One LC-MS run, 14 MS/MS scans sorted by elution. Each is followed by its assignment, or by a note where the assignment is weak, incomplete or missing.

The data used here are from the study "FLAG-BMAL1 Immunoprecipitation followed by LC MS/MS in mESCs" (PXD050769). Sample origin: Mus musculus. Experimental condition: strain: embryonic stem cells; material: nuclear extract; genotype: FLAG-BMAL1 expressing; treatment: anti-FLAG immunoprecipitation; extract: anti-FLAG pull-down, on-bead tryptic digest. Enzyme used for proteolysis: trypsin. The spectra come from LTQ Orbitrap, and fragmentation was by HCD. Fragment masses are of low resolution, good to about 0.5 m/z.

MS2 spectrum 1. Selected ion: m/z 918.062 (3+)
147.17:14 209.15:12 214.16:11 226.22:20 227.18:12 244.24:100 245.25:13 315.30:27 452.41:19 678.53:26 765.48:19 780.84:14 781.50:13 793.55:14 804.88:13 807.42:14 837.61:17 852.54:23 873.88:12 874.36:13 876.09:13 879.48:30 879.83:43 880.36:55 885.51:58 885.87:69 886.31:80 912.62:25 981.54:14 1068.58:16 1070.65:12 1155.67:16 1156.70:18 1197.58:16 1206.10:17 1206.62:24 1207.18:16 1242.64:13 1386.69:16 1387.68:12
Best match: SGSSSKERGPS[+79.9663]PEGSSSSESSPEHAPK
How sure: 0.40
Competing matches: SGS[+79.9663]SSKERGPSPEGSSSSESSPEHAPK (confidence 0.15); SGSSS[+79.9663]KERGPSPEGSSSSESSPEHAPK (confidence 0.10); SGSS[+79.9663]SKERGPSPEGSSSSESSPEHAPK (confidence 0.10)
The doubt is over which residue is modified.
Fragment assignments for the first candidate: {"147.17": "y1", "244.24": "y2", "315.30": "y3", "452.41": "y4", "678.53": "y6", "765.48": "y7", "852.54": "y8", "981.54": "y9", "1068.58": "y10", "1155.67": "y11", "1242.64": "y12", "1386.69": "y14", "886.31": "b18 2+", "226.22": "y2-H2O", "214.16": "b3-H2O", "837.61": "b18-H3PO4 2+", "1206.10": "b25-H3PO4 2+", "885.87": "p-H3PO4 3+", "1387.68": "y14 iso1"}

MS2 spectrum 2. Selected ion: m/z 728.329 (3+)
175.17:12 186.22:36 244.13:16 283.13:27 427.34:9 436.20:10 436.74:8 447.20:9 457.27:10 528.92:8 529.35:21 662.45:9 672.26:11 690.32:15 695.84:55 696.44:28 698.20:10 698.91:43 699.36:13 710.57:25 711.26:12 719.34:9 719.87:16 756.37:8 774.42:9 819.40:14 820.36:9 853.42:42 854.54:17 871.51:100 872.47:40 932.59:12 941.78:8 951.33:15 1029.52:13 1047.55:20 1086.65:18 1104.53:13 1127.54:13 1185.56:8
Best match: unassigned

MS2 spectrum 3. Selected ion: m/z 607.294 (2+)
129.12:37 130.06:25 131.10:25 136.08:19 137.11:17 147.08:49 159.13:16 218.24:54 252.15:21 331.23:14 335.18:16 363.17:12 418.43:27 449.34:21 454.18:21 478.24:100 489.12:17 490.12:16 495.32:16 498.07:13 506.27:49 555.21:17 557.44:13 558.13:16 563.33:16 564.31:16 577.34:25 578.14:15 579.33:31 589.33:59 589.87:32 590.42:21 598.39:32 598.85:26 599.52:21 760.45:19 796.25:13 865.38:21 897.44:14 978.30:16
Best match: SN[+0.9840]NHENVSLAK
How sure: 0.90
Competing matches: SNN[+0.9840]HENVSLAK (confidence 0.10)
The doubt is over which residue is modified.
Modified residues: deamidation on N2
Elemental formula: C49H80N16O20
Fragment assignments for the first candidate: {"147.08": "y1", "218.24": "y2", "331.23": "y3", "418.43": "y4", "760.45": "y7", "897.44": "y8", "449.34": "y8 2+", "506.27": "y9 2+", "454.18": "b4", "796.25": "b7", "129.12": "y1-H2O", "865.38": "b8-H2O", "598.39": "p-H2O 2+"}

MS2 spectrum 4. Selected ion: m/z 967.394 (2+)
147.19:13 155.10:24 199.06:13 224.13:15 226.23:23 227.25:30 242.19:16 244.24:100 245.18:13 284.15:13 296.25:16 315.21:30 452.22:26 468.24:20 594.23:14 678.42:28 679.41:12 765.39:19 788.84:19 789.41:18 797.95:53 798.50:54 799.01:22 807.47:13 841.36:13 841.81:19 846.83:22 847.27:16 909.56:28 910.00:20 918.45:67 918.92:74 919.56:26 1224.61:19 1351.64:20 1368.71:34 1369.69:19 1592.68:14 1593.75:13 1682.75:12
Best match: GPSPEGSSSSES[+79.9663]SPEHAPK
How sure: 0.35
Competing matches: GPSPEGSSSS[+79.9663]ESSPEHAPK (confidence 0.15); GPSPEGSSS[+79.9663]SESSPEHAPK (confidence 0.15); GPSPEGS[+79.9663]SSSESSPEHAPK (confidence 0.10)
The doubt is over which residue is modified.
Fragment assignments for the first candidate: {"147.19": "y1", "244.24": "y2", "315.21": "y3", "452.22": "y4", "678.42": "y6", "765.39": "y7", "798.50": "y15 2+", "846.83": "y16 2+", "155.10": "b2", "242.19": "b3", "468.24": "b5", "226.23": "y2-H2O", "227.25": "y2-NH3", "1224.61": "y12-H3PO4", "1368.71": "y14-H3PO4", "789.41": "y15-H2O 2+", "797.95": "y16-H3PO4 2+", "841.36": "y17-H3PO4 2+", "224.13": "b3-H2O", "594.23": "b7-H2O", "1592.68": "b17-H3PO4", "918.45": "p-H3PO4 2+", "679.41": "y6 iso1", "1369.69": "y14-H3PO4 iso1", "1593.75": "b17-H3PO4 iso1"}

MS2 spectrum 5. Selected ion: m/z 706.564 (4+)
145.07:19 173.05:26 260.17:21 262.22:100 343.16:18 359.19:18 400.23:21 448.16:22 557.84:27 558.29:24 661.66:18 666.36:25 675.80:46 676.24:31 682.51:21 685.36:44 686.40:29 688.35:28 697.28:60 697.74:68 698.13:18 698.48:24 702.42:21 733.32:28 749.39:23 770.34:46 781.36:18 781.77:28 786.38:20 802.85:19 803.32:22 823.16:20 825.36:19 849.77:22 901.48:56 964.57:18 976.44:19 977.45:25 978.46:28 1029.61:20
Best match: DGSGT[+79.9663]PSRHSLSGSSPGM[+15.9949]KDTPQTPSR
How sure: 0.35
Competing matches: DGSGTPSRHSLSGSS[+79.9663]PGM[+15.9949]KDTPQTPSR (confidence 0.15); DGSGTPSRHS[+79.9663]LSGSSPGM[+15.9949]KDTPQTPSR (confidence 0.15); DGSGTPSRHSLS[+79.9663]GSSPGM[+15.9949]KDTPQTPSR (confidence 0.10)
The doubt is over which residue is modified.
Fragment assignments for the first candidate: {"262.22": "y2", "359.19": "y3", "685.36": "y6", "786.38": "y7", "901.48": "y8", "1029.61": "y9", "781.77": "y15 2+", "825.36": "y16 2+", "173.05": "b2", "260.17": "b3", "400.23": "b5-H3PO4", "145.07": "a2", "682.51": "p-H3PO4 4+", "702.42": "p-H2O 4+"}

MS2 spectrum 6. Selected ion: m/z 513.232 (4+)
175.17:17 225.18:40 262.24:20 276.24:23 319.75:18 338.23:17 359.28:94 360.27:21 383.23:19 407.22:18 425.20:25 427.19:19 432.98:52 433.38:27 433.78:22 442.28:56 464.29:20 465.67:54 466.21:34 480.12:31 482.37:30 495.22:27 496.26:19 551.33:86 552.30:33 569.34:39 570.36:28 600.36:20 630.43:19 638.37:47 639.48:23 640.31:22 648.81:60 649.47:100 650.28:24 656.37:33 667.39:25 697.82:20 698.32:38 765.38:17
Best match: HSLSGSSPGMKDTPQT[+79.9663]PSR
How sure: 0.98
Modified residues: phosphorylation on T16
Elemental formula: C80H133N26O33PS
Fragment assignments: {"175.17": "y1", "262.24": "y2", "359.28": "y3", "765.38": "y6", "383.23": "y6 2+", "649.47": "y11 2+", "697.82": "y12 2+", "465.67": "y12 3+", "225.18": "b2", "338.23": "b3", "425.20": "b4", "482.37": "b5", "569.34": "b6", "656.37": "b7", "442.28": "y4-H3PO4", "667.39": "y6-H3PO4", "600.36": "y11-H3PO4 2+", "407.22": "b4-H2O", "464.29": "b5-H2O", "551.33": "b6-H2O", "638.37": "b7-H2O or y18 3+", "360.27": "y3 iso1", "552.30": "b6-H2O iso1"}

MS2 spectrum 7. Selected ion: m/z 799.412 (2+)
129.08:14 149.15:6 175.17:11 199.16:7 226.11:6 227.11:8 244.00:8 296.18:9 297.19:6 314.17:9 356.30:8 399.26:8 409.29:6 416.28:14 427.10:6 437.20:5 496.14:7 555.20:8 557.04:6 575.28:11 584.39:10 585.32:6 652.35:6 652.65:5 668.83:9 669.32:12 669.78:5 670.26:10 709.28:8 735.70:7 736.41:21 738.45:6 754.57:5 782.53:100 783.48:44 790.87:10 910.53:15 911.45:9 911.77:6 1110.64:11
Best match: SSSPESLKPTPAPGSR
How sure: 0.99
Modified residues: none
Elemental formula: C67H112N20O25
Termini: one end was not made by the enzyme
Fragment assignments: {"416.28": "y4", "584.39": "y6", "782.53": "y8", "910.53": "y9", "1110.64": "y11", "575.28": "b6", "399.26": "y4-NH3", "175.17": "y1 or b2", "668.83": "y13 2+ or b14 2+", "783.48": "y8 iso1", "911.45": "y9 iso1"}

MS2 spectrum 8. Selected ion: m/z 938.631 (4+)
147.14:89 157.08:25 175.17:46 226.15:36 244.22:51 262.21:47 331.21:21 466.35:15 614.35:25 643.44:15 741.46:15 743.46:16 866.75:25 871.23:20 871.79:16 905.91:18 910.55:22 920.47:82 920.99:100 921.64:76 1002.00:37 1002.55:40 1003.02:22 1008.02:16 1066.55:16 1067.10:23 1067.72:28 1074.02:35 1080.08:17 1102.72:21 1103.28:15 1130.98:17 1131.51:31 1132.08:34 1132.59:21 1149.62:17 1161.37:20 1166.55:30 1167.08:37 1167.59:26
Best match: SSSSSSQSS[+79.9663]HSYKAEEYPEEAEEREESTSGFDK
How sure: 0.10
Competing matches: SSSS[+79.9663]SSQSSHSYKAEEYPEEAEEREESTSGFDK (confidence 0.10); SSSSSSQSSHS[+79.9663]YKAEEYPEEAEEREESTSGFDK (confidence 0.10); SSSSSSQS[+79.9663]SHSYKAEEYPEEAEEREESTSGFDK (confidence 0.10)
The doubt is over which residue is modified.
Fragment assignments for the first candidate: {"147.14": "y1", "466.35": "y4", "741.46": "y7", "920.47": "y16 2+", "614.35": "y16 3+", "1002.00": "y17 2+", "1066.55": "y18 2+", "1130.98": "y19 2+", "1166.55": "y20 2+", "175.17": "b2", "157.08": "b2-H2O", "331.21": "b4-H2O", "244.22": "b3-H2O or y2-H2O", "262.21": "y2 or b3"}

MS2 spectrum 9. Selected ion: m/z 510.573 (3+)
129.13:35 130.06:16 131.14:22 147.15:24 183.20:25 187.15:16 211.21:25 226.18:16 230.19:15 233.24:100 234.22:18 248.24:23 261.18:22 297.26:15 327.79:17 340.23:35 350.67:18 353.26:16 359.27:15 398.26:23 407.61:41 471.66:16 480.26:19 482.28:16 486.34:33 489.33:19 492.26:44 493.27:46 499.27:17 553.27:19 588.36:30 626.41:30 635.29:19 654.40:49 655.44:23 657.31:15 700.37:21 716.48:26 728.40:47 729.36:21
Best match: ESSTSQPPSQAGPQ[+0.9840]K
How sure: 0.35
Competing matches: ESSTSQPPSQ[+0.9840]AGPQK (confidence 0.25)
The doubt is over which residue is modified.
Fragment assignments for the first candidate: {"147.15": "y1", "187.15": "y3 2+", "716.48": "y7", "657.31": "y13 2+", "492.26": "b5", "129.13": "y1-H2O", "407.61": "y8 2+ or b8 2+"}

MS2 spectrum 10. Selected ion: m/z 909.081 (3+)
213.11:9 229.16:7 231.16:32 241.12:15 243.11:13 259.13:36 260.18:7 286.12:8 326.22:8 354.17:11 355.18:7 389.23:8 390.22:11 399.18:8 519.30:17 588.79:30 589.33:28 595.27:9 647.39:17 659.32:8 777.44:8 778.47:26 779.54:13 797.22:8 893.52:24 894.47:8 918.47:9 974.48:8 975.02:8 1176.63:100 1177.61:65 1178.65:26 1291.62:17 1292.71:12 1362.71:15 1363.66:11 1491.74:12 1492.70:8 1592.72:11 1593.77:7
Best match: EELNGSFLN[+0.9840]QTEADPSVDMKEQSR
How sure: 0.50
Competing matches: EELN[+0.9840]GSFLNQTEADPSVDMKEQSR (confidence 0.25); EELNGSFLNQ[+0.9840]TEADPSVDMKEQSR (confidence 0.20)
The doubt is over which residue is modified.
Fragment assignments for the first candidate: {"390.22": "y3", "519.30": "y4", "647.39": "y5", "778.47": "y6", "893.52": "y7", "1176.63": "y10", "588.79": "y10 2+", "1291.62": "y11", "1362.71": "y12", "1491.74": "y13", "1592.72": "y14", "797.22": "y14 2+", "918.47": "y16 2+", "259.13": "b2", "777.44": "b7", "389.23": "b7 2+", "241.12": "b2-H2O", "354.17": "b3-H2O", "231.16": "a2", "974.48": "b18 2+ or y8-H2O", "779.54": "y6 iso1", "894.47": "y7 iso1", "1292.71": "y11 iso1", "1492.70": "y13 iso1", "1593.77": "y14 iso1"}

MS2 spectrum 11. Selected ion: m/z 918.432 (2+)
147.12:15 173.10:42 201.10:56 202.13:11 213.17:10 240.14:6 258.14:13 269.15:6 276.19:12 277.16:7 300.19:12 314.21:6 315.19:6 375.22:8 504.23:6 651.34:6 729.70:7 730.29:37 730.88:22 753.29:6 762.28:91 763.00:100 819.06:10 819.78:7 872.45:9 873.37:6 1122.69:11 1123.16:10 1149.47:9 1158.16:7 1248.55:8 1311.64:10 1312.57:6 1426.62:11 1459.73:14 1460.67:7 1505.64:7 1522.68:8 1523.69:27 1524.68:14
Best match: SLLPNSSQ[+0.9840]DELM[+15.9949]EVEK
How sure: 0.65
Competing matches: SLLPN[+0.9840]SSQDELM[+15.9949]EVEK (confidence 0.30)
The doubt is over which residue is modified.
Fragment assignments for the first candidate: {"147.12": "y1", "276.19": "y2", "375.22": "y3", "504.23": "y4", "651.34": "y5", "1311.64": "y11", "1522.68": "y13", "762.28": "y13 2+", "201.10": "b2", "314.21": "b3", "258.14": "y2-H2O", "1505.64": "y13-NH3", "173.10": "a2", "1312.57": "y11 iso1"}

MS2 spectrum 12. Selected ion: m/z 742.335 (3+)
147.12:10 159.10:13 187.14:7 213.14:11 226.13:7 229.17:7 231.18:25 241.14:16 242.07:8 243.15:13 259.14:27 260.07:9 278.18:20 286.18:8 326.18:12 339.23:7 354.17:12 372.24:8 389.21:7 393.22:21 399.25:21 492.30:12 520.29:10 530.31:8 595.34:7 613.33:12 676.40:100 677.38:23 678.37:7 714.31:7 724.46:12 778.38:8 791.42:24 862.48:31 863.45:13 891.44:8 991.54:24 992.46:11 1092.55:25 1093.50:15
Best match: EELN[+0.9840]GSFLNQTEADPSVDMK
How sure: 0.90
Modified residues: deamidation on N4
Elemental formula: C93H145N23O38S
Fragment assignments: {"147.12": "y1", "278.18": "y2", "393.22": "y3", "492.30": "y4", "676.40": "y6", "791.42": "y7", "862.48": "y8", "991.54": "y9", "1092.55": "y10", "724.46": "y13 2+", "259.14": "b2", "372.24": "b3", "778.38": "b7", "891.44": "b8", "241.14": "b2-H2O", "354.17": "b3-H2O", "613.33": "b6-H2O", "231.18": "a2", "677.38": "y6 iso1", "863.45": "y8 iso1", "992.46": "y9 iso1", "1093.50": "y10 iso1"}

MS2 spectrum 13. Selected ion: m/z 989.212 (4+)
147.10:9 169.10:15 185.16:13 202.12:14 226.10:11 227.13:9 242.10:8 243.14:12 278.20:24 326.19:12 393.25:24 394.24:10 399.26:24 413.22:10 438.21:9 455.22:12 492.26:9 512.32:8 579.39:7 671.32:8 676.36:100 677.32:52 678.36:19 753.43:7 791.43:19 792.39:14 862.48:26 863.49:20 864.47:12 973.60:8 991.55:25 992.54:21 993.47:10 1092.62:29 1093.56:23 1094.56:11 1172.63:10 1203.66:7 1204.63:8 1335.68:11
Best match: NSGPVSEVNTGFSPEVKEELN[+0.9840]GSFLNQTEADPSVDMK
How sure: 0.35
Competing matches: NSGPVSEVNTGFSPEVKEELNGSFLN[+0.9840]QTEADPSVDMK (confidence 0.30); NSGPVSEVNTGFSPEVKEELNGSFLNQ[+0.9840]TEADPSVDMK (confidence 0.10); NSGPVSEVN[+0.9840]TGFSPEVKEELNGSFLNQTEADPSVDMK (confidence 0.05)
The doubt is over which residue is modified.
Fragment assignments for the first candidate: {"147.10": "y1", "278.20": "y2", "393.25": "y3", "492.26": "y4", "579.39": "y5", "676.36": "y6", "791.43": "y7", "862.48": "y8", "991.55": "y9", "1092.62": "y10", "202.12": "b2", "455.22": "b5", "671.32": "b7", "973.60": "y9-H2O", "1203.66": "y11-NH3", "185.16": "b2-NH3", "242.10": "b3-NH3", "438.21": "b5-NH3", "753.43": "b8-NH3", "1172.63": "b12-NH3", "677.32": "y6 iso1", "1093.56": "y10 iso1"}

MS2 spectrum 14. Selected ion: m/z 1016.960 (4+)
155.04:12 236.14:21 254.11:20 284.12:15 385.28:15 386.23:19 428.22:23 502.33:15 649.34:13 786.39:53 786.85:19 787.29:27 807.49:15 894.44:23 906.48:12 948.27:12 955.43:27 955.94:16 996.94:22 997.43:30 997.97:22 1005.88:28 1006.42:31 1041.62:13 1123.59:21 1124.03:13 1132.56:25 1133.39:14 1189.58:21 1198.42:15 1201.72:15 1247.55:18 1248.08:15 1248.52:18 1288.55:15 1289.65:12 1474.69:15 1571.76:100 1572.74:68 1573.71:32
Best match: SRDSPTGSSGS[+79.9663]FHLC[+57.0215]PGVTPSSIVPGESC[+57.0215]FSASFVQQK
How sure: 0.30
Competing matches: SRDS[+79.9663]PTGSSGSFHLC[+57.0215]PGVTPSSIVPGESC[+57.0215]FSASFVQQK (confidence 0.25); SRDSPTGSS[+79.9663]GSFHLC[+57.0215]PGVTPSSIVPGESC[+57.0215]FSASFVQQK (confidence 0.10); S[+79.9663]RDSPTGSSGSFHLC[+57.0215]PGVTPSSIVPGESC[+57.0215]FSASFVQQK (confidence 0.05)
The doubt is over which residue is modified.
Fragment assignments for the first candidate: {"502.33": "y4", "649.34": "y5", "807.49": "y7", "894.44": "y8", "1041.62": "y9", "1201.72": "y10", "1288.55": "y11", "1474.69": "y13", "1571.76": "y14", "786.39": "y14 2+", "1006.42": "b19 2+", "385.28": "y3-H2O", "386.23": "y3-NH3", "428.22": "b4-H2O", "996.94": "b19-H2O 2+", "1132.56": "b22-H2O 2+", "955.43": "b18 2+ or b28 3+", "1198.42": "b23 2+ or b24-H3PO4 2+", "1247.55": "b24 2+ or b25-H3PO4 2+", "1289.65": "y11 iso1", "1572.74": "y14 iso1"}